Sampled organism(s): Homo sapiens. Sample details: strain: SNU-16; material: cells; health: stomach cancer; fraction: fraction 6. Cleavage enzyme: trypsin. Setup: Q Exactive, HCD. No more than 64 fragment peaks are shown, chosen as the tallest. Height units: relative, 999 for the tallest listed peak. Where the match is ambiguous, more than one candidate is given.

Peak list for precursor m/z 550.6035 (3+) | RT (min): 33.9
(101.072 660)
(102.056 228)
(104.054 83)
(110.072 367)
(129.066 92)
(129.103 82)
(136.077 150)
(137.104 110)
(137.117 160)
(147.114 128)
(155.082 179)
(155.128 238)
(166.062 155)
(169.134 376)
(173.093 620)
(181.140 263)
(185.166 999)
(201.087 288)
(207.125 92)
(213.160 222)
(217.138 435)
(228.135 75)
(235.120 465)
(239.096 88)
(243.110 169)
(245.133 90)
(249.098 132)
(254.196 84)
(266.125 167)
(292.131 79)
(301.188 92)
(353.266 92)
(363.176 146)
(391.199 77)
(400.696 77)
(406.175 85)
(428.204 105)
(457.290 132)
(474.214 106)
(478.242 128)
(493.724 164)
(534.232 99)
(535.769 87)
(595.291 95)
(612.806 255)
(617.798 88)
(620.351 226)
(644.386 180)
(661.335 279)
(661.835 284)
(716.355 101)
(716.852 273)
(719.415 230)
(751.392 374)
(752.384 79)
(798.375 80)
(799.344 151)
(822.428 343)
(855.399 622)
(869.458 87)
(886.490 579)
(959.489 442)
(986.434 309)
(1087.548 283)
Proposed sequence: AEQPHQHAMYYLR[+6.0201], 99%
Chemical formula: C67[13C]6H106N22O20S | Mass error: +0.7 ppm | Bonds covered: 10 of 12 | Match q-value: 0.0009 | Organism: Homo sapiens
Peak identities:
y1 181.14
y3 457.29
y4 620.35
y5 751.39
y6 822.43
y7 959.49
y8 1087.55
y9^2 612.81
y10^2 661.34
b2 201.09
y8-NH3^2 535.77
y11-NH3^2 716.85
b7-NH3^2 406.18
a2 173.09
internal-QPH 363.18
imm Q 101.07
imm E 102.06
imm M 104.05
imm H 110.07
imm Y 136.08
y10^2 13C 661.84